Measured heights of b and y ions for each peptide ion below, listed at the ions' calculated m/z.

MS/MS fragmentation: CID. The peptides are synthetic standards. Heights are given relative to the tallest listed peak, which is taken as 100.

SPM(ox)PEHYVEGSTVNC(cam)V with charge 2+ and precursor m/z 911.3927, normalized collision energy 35
278.117 8 y2
332.127 1 b3
392.160 40 y3
429.180 1 b4
479.210 1 b8++
491.228 8 y4
543.732 2 b9++
558.223 4 b5
572.242 2 b10++
592.276 16 y5
632.785 1 y11++
666.282 4 b12++
679.308 7 y6
695.282 8 b6
697.306 9 y12++
715.816 8 b13++
736.329 26 y7
772.838 21 b14++
819.350 5 y14++
852.853 100 b15++
858.345 17 b7
865.372 47 y8
957.413 71 b8
964.440 9 y9
1086.456 72 b9
1127.504 7 y10
1143.478 20 b10
1230.510 45 b11
1264.563 6 y11
1331.557 20 b12
1393.605 1 y12
1430.626 97 b13
1490.658 15 y13
1544.669 27 b14
1637.693 1 y14

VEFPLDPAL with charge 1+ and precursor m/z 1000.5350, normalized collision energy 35
300.192 4 y3
376.187 4 b3
415.219 6 y4
473.239 36 b4
528.303 1 y5
586.324 4 b5
625.356 80 y6
701.350 100 b6
772.424 69 y7
798.403 1 b7
869.440 43 b8
901.467 1 y8

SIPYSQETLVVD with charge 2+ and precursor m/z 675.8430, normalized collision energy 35
201.123 1 b2
233.113 20 y2
298.176 5 b3
332.182 20 y3
445.266 11 y4
461.239 14 b4
546.313 38 y5
548.271 17 b5
675.356 1 y6
803.415 14 y7
805.373 29 b7
890.447 26 y8
906.420 19 b8
1019.504 65 b9
1118.573 100 b10
1150.563 11 y10
1217.641 2 b11
1263.647 1 y11

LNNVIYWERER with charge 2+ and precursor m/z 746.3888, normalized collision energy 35
228.134 17 b2
304.162 24 y2
342.177 31 b3
388.196 3 y5++
441.246 39 b4
460.263 61 y3
469.728 11 y6++
526.270 19 y7++
554.330 19 b5
575.804 7 y8++
589.305 11 y4
594.812 1 b9++
632.825 42 y9++
659.333 2 b10++
689.847 24 y10++
717.393 13 b6
775.385 21 y5
903.472 10 b7
938.448 47 y6
1032.515 15 b8
1051.532 37 y7
1150.600 4 y8
1188.616 14 b9
1264.643 3 y9
1317.659 100 b10

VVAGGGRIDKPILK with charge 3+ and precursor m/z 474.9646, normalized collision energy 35
147.113 1 y1
187.144 1 y3++
199.144 100 b2
260.197 1 y2
270.181 12 b3
299.718 3 y5++
327.203 2 b4
357.231 1 y6++
373.281 1 y3
413.233 2 b9++
441.246 1 b6
477.280 1 b10++
520.335 3 y9++
525.806 1 b11++
548.846 15 y10++
577.356 70 y11++
582.348 1 b12++
598.429 12 y5
638.890 6 b13++
662.409 46 y13++
710.431 1 b8
713.456 1 y6
825.458 2 b9
826.540 1 y7
953.553 1 b10
1096.684 1 y10

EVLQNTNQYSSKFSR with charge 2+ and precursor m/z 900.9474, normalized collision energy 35
262.151 8 y2
342.202 5 b3
409.219 46 y3
437.725 1 y7++
470.261 5 b4
537.314 18 y4
584.304 4 b5
609.299 7 y10++
624.346 36 y5
666.321 26 y11++
685.352 6 b6
711.378 59 y6
730.350 32 y12++
770.376 7 b13++
786.892 100 y13++
799.394 6 b7
813.892 3 b14++
836.426 26 y14++
874.442 72 y7
927.453 4 b8
1002.500 28 y8
1090.516 6 b9
1116.543 48 y9
1177.548 4 b10
1217.591 44 y10
1264.580 3 b11
1331.634 60 y11
1392.675 6 b12
1459.692 11 y12
1539.744 11 b13
1572.776 3 y13
1626.776 4 b14

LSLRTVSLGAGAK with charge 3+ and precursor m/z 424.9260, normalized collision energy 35
138.089 1 y3++
147.113 1 y1
201.123 13 b2
202.119 2 y5++
218.150 1 y2
258.661 4 y6++
275.171 2 y3
286.182 1 b5++
302.177 5 y7++
314.207 1 b3
346.208 3 y4
379.232 5 b7++
403.230 32 y5
435.774 7 b8++
464.285 2 b9++
470.309 6 b4
480.285 5 y10++
499.803 1 b10++
516.314 10 y6
528.314 2 b11++
536.827 100 y11++
563.833 1 b12++
580.343 54 y12++
603.346 40 y7
670.425 9 b6
702.414 1 y8
757.457 7 b7
803.462 1 y9
870.541 1 b8
927.562 1 b9
998.599 1 b10

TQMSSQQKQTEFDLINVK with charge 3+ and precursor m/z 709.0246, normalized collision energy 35
230.114 8 b2
237.158 1 y4++
246.181 1 y2
351.213 1 y6++
360.224 4 y3
361.154 4 b3
424.747 1 y7++
448.186 1 b4
460.219 1 b8++
473.308 5 y4
489.269 1 y8++
524.248 3 b9++
535.218 1 b5
539.793 2 y9++
574.772 4 b10++
586.392 6 y5
603.822 2 y10++
639.293 11 b11++
663.277 2 b6
667.869 6 y11++
701.419 10 y6
712.827 1 b12++
731.899 2 y12++
770.341 6 b13++
791.335 2 b7
795.928 3 y13++
826.883 4 b14++
839.444 4 y14++
848.488 24 y7
882.960 34 y15++
883.425 34 b15++
919.430 2 b8
940.446 11 b16++
948.480 100 y16++
977.530 11 y8
1012.510 1 y17++
1047.489 2 b9
1078.578 7 y9
1148.536 1 b10
1206.636 1 y10
1277.579 1 b11
1334.731 1 y11
1424.647 1 b12
1462.790 1 y12
1539.674 1 b13

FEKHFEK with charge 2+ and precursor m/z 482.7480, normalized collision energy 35
147.113 10 y1
276.155 9 y2
277.118 34 b2
280.645 1 y4++
344.692 16 y5++
405.213 17 b3
409.214 23 y6++
409.695 23 b6++
423.224 27 y3
542.272 21 b4
560.283 100 y4
688.378 96 y5
689.341 46 b5
817.420 14 y6
818.383 85 b6

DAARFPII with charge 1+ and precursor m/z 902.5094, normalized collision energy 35
258.108 1 b3
342.239 3 y3
414.210 12 b4
489.307 3 y4
561.278 8 b5
645.408 2 y5
658.331 1 b6
716.445 3 y6
771.415 8 b7
787.482 100 y7